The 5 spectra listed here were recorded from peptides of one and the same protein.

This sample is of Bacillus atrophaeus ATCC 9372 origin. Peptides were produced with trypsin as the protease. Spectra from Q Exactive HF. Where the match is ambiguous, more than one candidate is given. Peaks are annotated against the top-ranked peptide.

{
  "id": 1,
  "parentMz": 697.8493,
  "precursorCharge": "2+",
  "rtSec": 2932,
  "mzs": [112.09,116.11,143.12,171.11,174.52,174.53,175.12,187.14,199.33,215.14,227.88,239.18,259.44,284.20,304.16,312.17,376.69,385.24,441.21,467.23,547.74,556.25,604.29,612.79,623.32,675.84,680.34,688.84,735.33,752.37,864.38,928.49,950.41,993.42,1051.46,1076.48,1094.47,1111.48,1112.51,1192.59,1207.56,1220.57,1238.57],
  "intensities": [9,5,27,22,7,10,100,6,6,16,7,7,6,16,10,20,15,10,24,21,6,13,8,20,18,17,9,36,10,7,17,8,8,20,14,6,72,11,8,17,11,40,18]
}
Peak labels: Imm-R-NH3 at 112.09, a2 at 143.12, b2 at 171.11, y1 at 175.12, IT-CO internal at 187.14, IT internal at 215.14, b3 at 284.20, y2 at 304.16, y5(2+) at 376.69, b4 at 385.24, y6(2+) at 441.21, y3 at 467.23, y8-NH3(2+) at 547.74, y8(2+) at 556.25, y9(2+) at 612.79, y4 at 623.32, prec-H2O(2+) at 688.84, y5-NH3 at 735.33, y5 at 752.37, y6-NH3 at 864.38, y7-NH3 at 993.42, y8-NH3 at 1094.47, a10 at 1192.59, y9-NH3 at 1207.56, b10 at 1220.57
Ranking:
* GLITEEERYER (very high)

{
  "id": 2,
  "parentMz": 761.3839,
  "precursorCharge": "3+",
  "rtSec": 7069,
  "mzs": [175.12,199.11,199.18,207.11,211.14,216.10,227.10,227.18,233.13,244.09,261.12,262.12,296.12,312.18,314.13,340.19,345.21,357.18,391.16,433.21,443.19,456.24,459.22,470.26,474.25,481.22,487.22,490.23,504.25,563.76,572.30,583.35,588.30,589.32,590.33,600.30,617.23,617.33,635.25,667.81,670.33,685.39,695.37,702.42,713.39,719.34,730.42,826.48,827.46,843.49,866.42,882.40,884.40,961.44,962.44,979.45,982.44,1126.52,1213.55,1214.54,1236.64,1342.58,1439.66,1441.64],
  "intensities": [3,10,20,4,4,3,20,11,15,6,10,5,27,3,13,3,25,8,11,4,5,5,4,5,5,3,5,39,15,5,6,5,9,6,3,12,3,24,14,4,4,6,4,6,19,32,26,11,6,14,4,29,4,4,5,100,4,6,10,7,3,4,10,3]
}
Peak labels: PT internal at 199.11, a2 at 199.18, LP internal at 211.14, NE-CO internal at 216.10, PE internal at 227.10, b2 at 227.18, PY-CO internal at 233.13, NE internal at 244.09, PY internal at 261.12, FN internal at 262.12, PES-H2O internal at 296.12, PES internal at 314.13, LPE internal at 340.19, y3 at 345.21, NEI internal at 357.18, FNE internal at 391.16, y4-H2O at 456.24, NEIL internal at 470.26, y4 at 474.25, y8-H2O(2+) at 481.22, y8(2+) at 490.23, IFNE internal at 504.25, y9(2+) at 563.76, y5 at 588.30, b5-NH3 at 600.30, b5 at 617.33, PYMNE internal at 635.25, a6 at 702.42, b6-NH3 at 713.39, y6 at 719.34, b6 at 730.42, b7-NH3 at 826.48, b7 at 843.49, y7 at 882.40, y8-H2O at 961.44, y8-NH3 at 962.44, y8 at 979.45, y9 at 1126.52, y10 at 1213.55, y11 at 1342.58, y12 at 1439.66
Ranking:
* LIFNEILPESFPYMNEPTK (very high)

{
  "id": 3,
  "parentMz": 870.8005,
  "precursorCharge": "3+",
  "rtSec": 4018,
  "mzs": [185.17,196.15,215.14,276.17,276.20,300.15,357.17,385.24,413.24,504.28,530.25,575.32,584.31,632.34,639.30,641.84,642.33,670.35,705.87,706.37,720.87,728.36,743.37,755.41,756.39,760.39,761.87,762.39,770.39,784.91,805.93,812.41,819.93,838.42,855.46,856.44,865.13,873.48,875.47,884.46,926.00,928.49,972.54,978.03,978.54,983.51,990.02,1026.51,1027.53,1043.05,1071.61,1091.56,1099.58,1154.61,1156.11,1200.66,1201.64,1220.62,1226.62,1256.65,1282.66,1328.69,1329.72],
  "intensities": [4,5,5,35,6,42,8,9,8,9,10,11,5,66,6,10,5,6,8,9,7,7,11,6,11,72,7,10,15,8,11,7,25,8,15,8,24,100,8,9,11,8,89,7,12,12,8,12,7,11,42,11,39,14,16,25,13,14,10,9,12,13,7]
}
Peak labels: y2 at 276.17, b3 at 300.15, EIN internal at 357.17, a4 at 385.24, b4 at 413.24, y4 at 504.28, y5 at 575.32, y6 at 632.34, b6-NH3 at 639.30, b11(2+) at 641.84, b12(2+) at 705.87, b12(2+) M+1 at 706.37, y7-NH3 at 743.37, b7 at 755.41, y7 at 760.39, b13-NH3(2+) at 761.87, b13(2+) at 770.39, b14(2+) at 819.93, y8-H2O at 855.46, y8-NH3 at 856.44, prec-NH3(3+) at 865.13, y8 at 873.48, b16(2+) at 926.00, y16(2+) at 928.49, y9 at 972.54, y17(2+) at 978.03, y17(2+) M+1 at 978.54, b17(2+) at 990.02, b9 at 1026.51, y10 at 1071.61, y19(2+) at 1099.58, b10 at 1154.61, y20(2+) at 1156.11, y11 at 1200.66, y21(2+) at 1220.62, b11 at 1282.66
Ranking:
* VAEINEVRDKQQEVVIQGAVETR (very high)

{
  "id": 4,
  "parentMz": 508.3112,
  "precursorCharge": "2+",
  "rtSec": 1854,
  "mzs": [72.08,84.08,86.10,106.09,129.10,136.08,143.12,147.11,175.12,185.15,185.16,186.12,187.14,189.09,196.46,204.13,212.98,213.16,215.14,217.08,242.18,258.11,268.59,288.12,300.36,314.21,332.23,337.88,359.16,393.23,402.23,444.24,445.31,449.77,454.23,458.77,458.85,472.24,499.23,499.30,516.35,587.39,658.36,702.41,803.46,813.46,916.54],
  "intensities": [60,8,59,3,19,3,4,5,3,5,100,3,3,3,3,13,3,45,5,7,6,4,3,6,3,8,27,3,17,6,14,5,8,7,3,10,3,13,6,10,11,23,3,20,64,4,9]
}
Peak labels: Imm-V at 72.08, Imm-K-NH3 at 84.08, Imm-L/I at 86.10, y1-H2O at 129.10, y1 at 147.11, a2 at 185.16, y2-H2O at 186.12, LT-CO internal at 187.14, TD-CO internal at 189.09, y2 at 204.13, b2 at 213.16, LT internal at 215.14, TD internal at 217.08, IK internal at 242.18, DAA internal at 258.11, TDA internal at 288.12, y3 at 332.23, TDAA internal at 359.16, y8-H2O(2+) at 393.23, y8(2+) at 402.23, y4 at 445.31, y9-H2O(2+) at 449.77, y9(2+) at 458.77, prec-H2O(2+) at 499.30, y5 at 516.35, y6 at 587.39, y7 at 702.41, y8 at 803.46, y9 at 916.54
Ranking:
* VLTDAAIKGK (very high)

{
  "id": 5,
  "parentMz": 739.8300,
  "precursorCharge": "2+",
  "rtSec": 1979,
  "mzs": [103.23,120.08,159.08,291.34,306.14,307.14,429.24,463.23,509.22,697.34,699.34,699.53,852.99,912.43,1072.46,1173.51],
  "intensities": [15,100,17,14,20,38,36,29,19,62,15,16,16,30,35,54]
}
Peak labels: Imm-F at 120.08, b2 at 159.08, b3 at 306.14, y2 at 307.14, y4 at 463.23, y6 at 697.34, y8 at 912.43, y9 at 1072.46, y10 at 1173.51
Ranking:
* SAFTC[Carbamidomethyl]NTPHGVC[Carbamidomethyl]K (very high)

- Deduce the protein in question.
  DNA-directed RNA polymerase subunit beta' (rpoC, A0ABM5M3F4).

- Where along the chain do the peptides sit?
  LIFNEILPESFPYMNEPTK (565-583), GLITEEERYER (690-700), SAFTCNTPHGVCK (888-900), VAEINEVRDKQQEVVIQGAVETR (978-1000), VLTDAAIKGK (1145-1154).

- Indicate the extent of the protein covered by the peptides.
  Residue count: 76 covered of 1199 total (6%).